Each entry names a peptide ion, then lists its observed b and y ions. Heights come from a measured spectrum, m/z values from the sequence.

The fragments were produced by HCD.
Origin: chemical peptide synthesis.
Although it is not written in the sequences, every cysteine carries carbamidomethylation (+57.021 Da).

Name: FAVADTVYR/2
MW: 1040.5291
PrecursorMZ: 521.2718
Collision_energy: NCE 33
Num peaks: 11
175.119 8 y1
219.113 67 b2
318.181 10 b3
338.182 5 y2
389.218 1 b4
437.251 5 y3
538.298 37 y4
653.325 47 y5
724.362 100 y6
823.431 82 y7
894.468 24 y8

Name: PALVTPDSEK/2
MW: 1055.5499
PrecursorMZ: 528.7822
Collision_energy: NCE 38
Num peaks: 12
147.113 46 y1
169.097 100 b2
276.155 9 y2
282.181 37 b3
363.187 27 y3
478.214 5 y4
575.267 75 y5
676.315 45 y6
694.377 4 b7
775.383 25 y7
888.467 23 y8
959.504 24 y9

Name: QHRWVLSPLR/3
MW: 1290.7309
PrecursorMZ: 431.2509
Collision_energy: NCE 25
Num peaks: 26
175.119 13 y1
193.132 16 y3 2+
211.617 1 b3 2+
236.648 10 y4 2+
266.125 1 b2
288.203 4 y2
293.190 3 y5 2+
304.656 5 b4 2+
354.190 11 b5 2+
385.256 66 y3
410.732 6 b6 2+
422.226 2 b3
435.763 1 y7 2+
454.248 3 b7 2+
472.288 100 y4
502.775 1 b8 2+
513.814 26 y8 2+
559.317 2 b9 2+
582.343 24 y9 2+
585.372 75 y5
608.305 3 b4
684.440 6 y6
707.374 5 b5
820.458 1 b6
870.520 2 y7
907.490 1 b7

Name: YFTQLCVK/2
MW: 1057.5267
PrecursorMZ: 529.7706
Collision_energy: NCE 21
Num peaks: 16
147.113 5 y1
246.181 2 y2
311.139 39 b2
324.181 1 y5 2+
374.705 7 y6 2+
406.212 7 y3
412.187 6 b3
448.239 5 y7 2+
519.296 10 y4
540.245 2 b4
647.354 13 y5
653.329 2 b5
748.402 100 y6
813.360 1 b6
895.471 13 y7
912.428 2 b7

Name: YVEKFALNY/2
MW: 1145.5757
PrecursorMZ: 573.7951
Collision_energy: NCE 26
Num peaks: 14
182.081 76 y1
263.139 54 b2
296.124 34 y2
392.182 11 b3
409.208 7 y3
480.245 2 y4
483.258 12 b8 2+
520.277 4 b4
627.314 3 y5
667.345 7 b5
755.409 13 y6
884.451 100 y7
965.509 32 b8
983.520 16 y8